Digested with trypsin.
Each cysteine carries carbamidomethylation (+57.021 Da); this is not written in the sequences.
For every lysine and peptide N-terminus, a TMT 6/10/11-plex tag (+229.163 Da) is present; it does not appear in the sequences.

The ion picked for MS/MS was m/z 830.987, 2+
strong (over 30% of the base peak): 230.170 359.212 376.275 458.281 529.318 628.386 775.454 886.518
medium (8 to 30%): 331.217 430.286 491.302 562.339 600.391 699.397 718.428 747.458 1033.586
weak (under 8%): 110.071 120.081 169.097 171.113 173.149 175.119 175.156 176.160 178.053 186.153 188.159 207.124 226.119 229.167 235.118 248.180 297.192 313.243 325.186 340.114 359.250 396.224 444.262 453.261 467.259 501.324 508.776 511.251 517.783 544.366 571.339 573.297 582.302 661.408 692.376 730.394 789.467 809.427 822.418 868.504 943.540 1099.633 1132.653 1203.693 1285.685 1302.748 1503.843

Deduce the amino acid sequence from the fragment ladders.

The precursor's neutral mass is 1659.959 Da, given m/z 830.987 and charge 2+.

y ions: C-terminus first, starting mass water plus a proton (19.018):
y1 376.275: +357.257 = K(+229.16)
y2 491.302: +115.027 = D
y3 562.339: +71.037 = A
y4 661.408: +99.069 = V
y5 718.428: +57.020 = G
y6 789.467: +71.039 = A
y7 886.518: +97.051 = P
y8 1033.586: +147.068 = F
y9 1132.653: +99.067 = V
y10 1203.693: +71.040 = A
From the final y ion to the full peptide (MH+): 457.27 = a gap that fits D + L/I, or E + V, or M + P, after taking off the terminal +229.16 (order open)

Reading the b ions from the N-terminus, with a proton (1.007) as the start:
b1 359.212: +358.205 = E with the terminal +229.16
b2 458.281: +99.069 = V
b3 529.318: +71.037 = A
b4 628.386: +99.068 = V
b5 775.454: +147.068 = F
b7 943.540: +168.086 = a gap that fits A + P (order open)
b ion 1099.633: +156.093 = a gap that fits R, or G + V (order open)
From the last b ion up to MH+ less water: 543.32 = a gap that fits K(+229.16) + W (order open)

The peptide in the match is EVAVFPAGVADK, at 1659.960 Da by calculation.

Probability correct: 99%
Assigned peaks: 529.318 b3; 628.386 b4; 376.275 y1; 230.170 intact tag; 886.518 y7; 359.212 b1; 458.281 b2; 775.454 b5; 562.339 y3; 1033.586 y8; 331.217 a1; 718.428 y5; 491.302 y2; 600.391 a4; 430.286 a2; 747.458 a5; 789.467 y6; 501.324 a3; 120.081 immonium F; 511.251 internal-PAGVAD; 1203.693 y10; 661.408 y4; 325.186 internal-PAGV; 226.119 internal-PAG; 1132.653 y9; 868.504 y7-H2O; 1099.633 b9; 171.113 internal-VA; 396.224 internal-PAGVA; 943.540 b7; 169.097 internal-PA; 359.250 y1-NH3